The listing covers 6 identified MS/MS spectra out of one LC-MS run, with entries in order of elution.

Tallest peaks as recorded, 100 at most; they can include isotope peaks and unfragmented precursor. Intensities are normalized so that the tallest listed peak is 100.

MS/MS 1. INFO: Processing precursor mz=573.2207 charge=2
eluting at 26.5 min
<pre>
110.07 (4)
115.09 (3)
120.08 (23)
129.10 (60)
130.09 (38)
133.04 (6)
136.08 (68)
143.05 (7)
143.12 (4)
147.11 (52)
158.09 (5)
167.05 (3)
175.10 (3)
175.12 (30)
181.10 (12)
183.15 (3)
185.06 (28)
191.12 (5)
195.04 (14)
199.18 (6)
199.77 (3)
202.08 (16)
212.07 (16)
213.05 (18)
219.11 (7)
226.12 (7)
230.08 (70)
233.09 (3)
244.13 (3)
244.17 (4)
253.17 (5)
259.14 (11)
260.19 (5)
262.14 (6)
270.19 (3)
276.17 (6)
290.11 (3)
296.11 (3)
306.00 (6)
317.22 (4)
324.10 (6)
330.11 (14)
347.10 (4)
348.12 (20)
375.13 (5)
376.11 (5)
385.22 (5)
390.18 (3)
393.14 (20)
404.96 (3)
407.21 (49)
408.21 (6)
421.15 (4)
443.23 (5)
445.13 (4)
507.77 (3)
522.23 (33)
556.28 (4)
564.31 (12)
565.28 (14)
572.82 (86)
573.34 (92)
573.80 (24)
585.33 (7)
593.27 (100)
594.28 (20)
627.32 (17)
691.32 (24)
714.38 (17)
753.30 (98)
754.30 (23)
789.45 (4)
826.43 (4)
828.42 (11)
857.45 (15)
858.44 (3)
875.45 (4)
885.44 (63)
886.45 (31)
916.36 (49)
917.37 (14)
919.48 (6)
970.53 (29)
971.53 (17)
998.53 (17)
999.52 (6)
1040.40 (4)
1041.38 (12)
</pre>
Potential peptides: {"DNYC[+57.0215]ADMTR": "secure"}
Explained intensity: 43%
Bonds covered: 7 of 8
Residues whose order the peaks leave open: D1-N2
Peak annotations:
175.12: y1
276.17: y2
407.21: y3
522.23: y4
593.27: y5
753.30: y6
916.36: y7
230.08: b2
393.14: b3
158.09: y1-NH3
259.14: y2-NH3
390.18: y3-NH3
212.07: b2-H2O
213.05: b2-NH3
375.13: b3-H2O
376.11: b3-NH3
202.08: a2
324.10: internal-YC[+57.0215]
347.10: internal-C[+57.0215]AD
133.04: immonium C(cam)
136.08: immonium Y
594.28: y5 13C
754.30: y6 13C
917.37: y7 13C
Likely interfering peptide: LRDSIENGIK, charge 2, m/z 572.82; its peaks: y1 147.11, y2 260.19, b2 270.19, y3 317.22, b5 585.33, b6 714.38, b7 828.42, y8 875.45, b8 885.44, b9 998.53

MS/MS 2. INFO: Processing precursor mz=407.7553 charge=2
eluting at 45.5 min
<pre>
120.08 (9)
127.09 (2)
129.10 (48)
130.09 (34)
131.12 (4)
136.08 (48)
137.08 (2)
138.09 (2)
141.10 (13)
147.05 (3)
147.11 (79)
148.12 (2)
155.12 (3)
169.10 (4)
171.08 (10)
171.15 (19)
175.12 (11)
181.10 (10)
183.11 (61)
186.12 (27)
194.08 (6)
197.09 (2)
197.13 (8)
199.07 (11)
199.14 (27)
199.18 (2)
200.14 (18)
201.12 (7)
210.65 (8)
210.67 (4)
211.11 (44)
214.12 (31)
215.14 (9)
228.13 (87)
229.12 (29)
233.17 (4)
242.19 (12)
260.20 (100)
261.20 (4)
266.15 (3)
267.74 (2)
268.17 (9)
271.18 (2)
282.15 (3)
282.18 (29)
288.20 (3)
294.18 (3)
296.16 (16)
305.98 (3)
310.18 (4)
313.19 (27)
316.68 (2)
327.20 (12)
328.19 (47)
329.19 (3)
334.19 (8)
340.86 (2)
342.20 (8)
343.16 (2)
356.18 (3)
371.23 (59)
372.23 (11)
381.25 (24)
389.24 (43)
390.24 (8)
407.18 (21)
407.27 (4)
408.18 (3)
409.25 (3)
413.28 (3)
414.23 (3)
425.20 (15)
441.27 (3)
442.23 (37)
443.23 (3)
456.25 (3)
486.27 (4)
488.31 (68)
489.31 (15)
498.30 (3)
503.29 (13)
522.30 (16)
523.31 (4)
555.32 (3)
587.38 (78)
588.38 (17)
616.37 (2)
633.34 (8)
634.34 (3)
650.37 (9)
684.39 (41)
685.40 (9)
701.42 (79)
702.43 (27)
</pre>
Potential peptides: {"LNVVEIK": "secure"}
Explained intensity: 71%
Bonds covered: 6 of 6
Residues whose order the peaks leave open: none
Peak annotations:
147.11: y1
260.20: y2
389.24: y3
488.31: y4
587.38: y5
701.42: y6
228.13: b2
327.20: b3
555.32: b5
129.10: y1-H2O
130.09: y1-NH3
242.19: y2-H2O
371.23: y3-H2O
684.39: y6-NH3
211.11: b2-NH3
310.18: b3-NH3
200.14: a2
171.15: internal-VV-CO
186.12: internal-NV-CO
199.14: internal-VV
201.12: internal-VE-CO
214.12: internal-NV
229.12: internal-VE
313.19: internal-NVV
328.19: internal-VVE
342.20: internal-VEI
441.27: internal-VVEI
442.23: internal-NVVE
148.12: y1 13C
261.20: y2 13C
329.19: internal-VVE 13C
372.23: y3-H2O 13C
390.24: y3 13C
443.23: internal-NVVE 13C
489.31: y4 13C
588.38: y5 13C
685.40: y6-NH3 13C
702.43: y6 13C

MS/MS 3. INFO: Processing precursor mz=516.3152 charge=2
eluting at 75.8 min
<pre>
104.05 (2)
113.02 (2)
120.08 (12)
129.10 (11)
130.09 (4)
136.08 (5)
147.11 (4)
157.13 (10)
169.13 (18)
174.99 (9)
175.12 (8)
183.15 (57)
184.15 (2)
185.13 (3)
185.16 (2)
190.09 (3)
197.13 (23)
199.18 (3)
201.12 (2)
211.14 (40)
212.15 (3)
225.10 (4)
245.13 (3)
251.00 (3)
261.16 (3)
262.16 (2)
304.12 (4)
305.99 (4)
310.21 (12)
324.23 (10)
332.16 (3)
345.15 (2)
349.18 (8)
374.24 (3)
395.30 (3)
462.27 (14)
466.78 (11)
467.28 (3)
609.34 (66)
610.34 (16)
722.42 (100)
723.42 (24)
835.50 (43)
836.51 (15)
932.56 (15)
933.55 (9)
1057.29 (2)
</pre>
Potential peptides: {"VPIIFISSR": "probable", "VPLIFLSSR": "outside chance"}
The sequence fits with Ile and with Leu.
Explained intensity: 85%
Bonds covered: 7 of 8
Residues whose order the peaks leave open: none
Peak annotations (first sequence):
175.12: y1
349.18: y3
462.27: y4
609.34: y5
722.42: y6
835.50: y7
932.56: y8
466.78: y8++
197.13: b2
310.21: b3
245.13: y2-NH3
332.16: y3-NH3
169.13: a2
183.15: internal-PI-CO
201.12: internal-IS
211.14: internal-PI
261.16: internal-IF
324.23: internal-PII
120.08: immonium F
184.15: internal-PI-CO 13C
212.15: internal-PI 13C
467.28: y8++ 13C
610.34: y5 13C
723.42: y6 13C
836.51: y7 13C

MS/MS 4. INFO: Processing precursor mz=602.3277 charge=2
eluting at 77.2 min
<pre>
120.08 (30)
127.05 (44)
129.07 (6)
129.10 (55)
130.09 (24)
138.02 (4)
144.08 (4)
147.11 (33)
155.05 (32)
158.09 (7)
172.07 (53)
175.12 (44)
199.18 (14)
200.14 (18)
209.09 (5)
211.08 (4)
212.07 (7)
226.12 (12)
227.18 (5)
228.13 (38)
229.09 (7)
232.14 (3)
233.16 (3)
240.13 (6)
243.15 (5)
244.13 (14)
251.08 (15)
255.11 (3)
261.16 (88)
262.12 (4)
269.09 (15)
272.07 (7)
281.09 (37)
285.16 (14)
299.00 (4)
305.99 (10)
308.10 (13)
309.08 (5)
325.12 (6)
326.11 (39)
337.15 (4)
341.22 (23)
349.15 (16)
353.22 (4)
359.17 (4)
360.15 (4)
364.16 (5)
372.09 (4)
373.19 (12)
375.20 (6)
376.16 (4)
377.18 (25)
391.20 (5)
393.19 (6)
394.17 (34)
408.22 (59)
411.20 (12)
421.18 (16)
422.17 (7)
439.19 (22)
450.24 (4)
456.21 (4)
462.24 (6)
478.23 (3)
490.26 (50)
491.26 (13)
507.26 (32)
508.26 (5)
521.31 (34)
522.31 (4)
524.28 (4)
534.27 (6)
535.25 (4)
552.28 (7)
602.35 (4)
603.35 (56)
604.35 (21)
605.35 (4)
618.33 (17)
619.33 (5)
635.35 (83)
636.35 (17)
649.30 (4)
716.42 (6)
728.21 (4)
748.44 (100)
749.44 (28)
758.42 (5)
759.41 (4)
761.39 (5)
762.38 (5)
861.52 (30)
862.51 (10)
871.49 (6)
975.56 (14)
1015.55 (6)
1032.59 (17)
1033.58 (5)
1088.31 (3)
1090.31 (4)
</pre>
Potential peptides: {"GNGNLLNLFNK": "secure"}
Explained intensity: 59%
Bonds covered: 9 of 10
Residues whose order the peaks leave open: G1-N2
Peak annotations:
147.11: y1
261.16: y2
408.22: y3
521.31: y4
635.35: y5
748.44: y6
861.52: y7
975.56: y8
1032.59: y9
172.07: b2
229.09: b3
129.10: y1-H2O
130.09: y1-NH3
243.15: y2-H2O
244.13: y2-NH3
391.20: y3-NH3
618.33: y5-NH3
1015.55: y9-NH3
155.05: b2-NH3
211.08: b3-H2O
212.07: b3-NH3
325.12: b4-H2O
326.11: b4-NH3
439.19: b5-NH3
552.28: b6-NH3
144.08: a2
199.18: internal-LL-CO
200.14: internal-NL-CO
227.18: internal-LL
228.13: internal-NL
262.12: internal-FN
285.16: internal-GNL
341.22: internal-NLL
375.20: internal-NLF
120.08: immonium F
522.31: y4 13C
619.33: y5-NH3 13C
636.35: y5 13C
749.44: y6 13C

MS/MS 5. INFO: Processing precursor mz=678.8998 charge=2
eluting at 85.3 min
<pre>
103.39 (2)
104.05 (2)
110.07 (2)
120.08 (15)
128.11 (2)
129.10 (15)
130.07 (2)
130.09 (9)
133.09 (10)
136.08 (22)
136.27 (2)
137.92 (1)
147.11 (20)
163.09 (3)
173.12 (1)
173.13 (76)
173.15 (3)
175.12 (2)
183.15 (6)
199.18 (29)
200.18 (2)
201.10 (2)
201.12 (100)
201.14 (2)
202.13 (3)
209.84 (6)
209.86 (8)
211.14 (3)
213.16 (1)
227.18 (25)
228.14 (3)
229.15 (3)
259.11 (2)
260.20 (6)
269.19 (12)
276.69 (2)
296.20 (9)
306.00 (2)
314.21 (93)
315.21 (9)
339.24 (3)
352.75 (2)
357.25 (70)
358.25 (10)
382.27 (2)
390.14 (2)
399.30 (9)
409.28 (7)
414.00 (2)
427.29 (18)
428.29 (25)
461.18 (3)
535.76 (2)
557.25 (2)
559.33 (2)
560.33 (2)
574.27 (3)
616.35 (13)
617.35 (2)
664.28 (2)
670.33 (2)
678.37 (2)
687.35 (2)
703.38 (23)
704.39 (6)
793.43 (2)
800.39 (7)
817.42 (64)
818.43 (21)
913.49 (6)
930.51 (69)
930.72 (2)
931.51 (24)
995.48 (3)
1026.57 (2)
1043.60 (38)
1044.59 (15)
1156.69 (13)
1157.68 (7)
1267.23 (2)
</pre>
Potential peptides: {"SLLLINSGMAPLK": "secure"}
Explained intensity: 84%
Bonds covered: 11 of 12
Residues whose order the peaks leave open: S1-L2
Peak annotations:
147.11: y1
260.20: y2
357.25: y3
428.29: y4
559.33: y5
616.35: y6
703.38: y7
817.42: y8
930.51: y9
1043.60: y10
201.12: b2
314.21: b3
427.29: b4
129.10: y1-H2O
130.09: y1-NH3
339.24: y3-H2O
800.39: y8-NH3
913.49: y9-NH3
1026.57: y10-NH3
296.20: b3-H2O
409.28: b4-H2O
173.13: a2
399.30: a4
183.15: internal-PL-CO
199.18: internal-LL-CO
211.14: internal-PL
227.18: internal-LL
228.14: internal-IN
259.11: internal-NSG
390.14: internal-NSGM
104.05: immonium M
200.18: internal-LL-CO 13C
202.13: b2 13C
315.21: b3 13C
358.25: y3 13C
560.33: y5 13C
617.35: y6 13C
704.39: y7 13C
818.43: y8 13C
931.51: y9 13C
1044.59: y10 13C

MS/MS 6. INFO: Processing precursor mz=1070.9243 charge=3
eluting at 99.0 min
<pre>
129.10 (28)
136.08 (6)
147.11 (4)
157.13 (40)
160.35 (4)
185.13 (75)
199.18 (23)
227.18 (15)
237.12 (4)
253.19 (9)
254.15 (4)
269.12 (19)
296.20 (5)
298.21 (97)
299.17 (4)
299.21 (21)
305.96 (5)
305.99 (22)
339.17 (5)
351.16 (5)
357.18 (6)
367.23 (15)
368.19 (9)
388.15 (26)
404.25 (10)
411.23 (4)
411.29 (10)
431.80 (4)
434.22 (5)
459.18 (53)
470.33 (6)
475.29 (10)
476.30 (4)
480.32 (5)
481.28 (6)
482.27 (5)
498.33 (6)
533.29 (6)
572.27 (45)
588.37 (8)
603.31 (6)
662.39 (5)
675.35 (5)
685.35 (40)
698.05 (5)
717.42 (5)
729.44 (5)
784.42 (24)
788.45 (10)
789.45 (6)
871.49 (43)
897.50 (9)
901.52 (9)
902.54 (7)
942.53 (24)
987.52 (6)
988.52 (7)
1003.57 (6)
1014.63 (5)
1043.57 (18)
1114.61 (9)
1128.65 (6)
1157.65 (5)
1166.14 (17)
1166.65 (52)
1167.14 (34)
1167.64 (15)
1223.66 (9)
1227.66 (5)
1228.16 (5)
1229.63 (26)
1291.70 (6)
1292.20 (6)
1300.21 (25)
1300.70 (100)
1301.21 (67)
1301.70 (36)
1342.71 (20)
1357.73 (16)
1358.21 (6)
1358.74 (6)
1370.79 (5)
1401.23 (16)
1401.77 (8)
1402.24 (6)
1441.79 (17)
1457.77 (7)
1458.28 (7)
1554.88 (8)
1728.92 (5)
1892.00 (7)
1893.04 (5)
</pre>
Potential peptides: {"AIILSNPGNPTGAIYTKEELNILAEIAKEK": "secure"}
Explained intensity: 33%
Bonds covered: 17 of 29
Residues whose order the peaks leave open: A1-I2, P7-N9, P10-I14, Y15-E18, E19-L20, K28-E29
Peak annotations:
147.11: y1
404.25: y3
475.29: y4
588.37: y5
717.42: y6
788.45: y7
901.52: y8
1014.63: y9
1128.65: y10
1370.79: y12
1892.00: y16
1166.14: y21++
1300.21: y24++
185.13: b2
298.21: b3
411.29: b4
498.33: b5
129.10: y1-H2O
1157.65: y21-NH3++
1291.70: y24-NH3++
480.32: b5-H2O
157.13: a2
470.33: a5
269.12: internal-NPG
339.17: internal-ELN-H2O
357.18: internal-ELN
603.31: internal-PTGAIY
136.08: immonium Y
299.21: b3 13C
789.45: y7 13C
1292.20: y24-NH3++ 13C

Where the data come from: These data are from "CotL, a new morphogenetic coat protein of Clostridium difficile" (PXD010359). Species sampled: Clostridioides difficile 630. Proteins were digested with trypsin. Fragmentation: HCD; instrument: Q Exactive HF.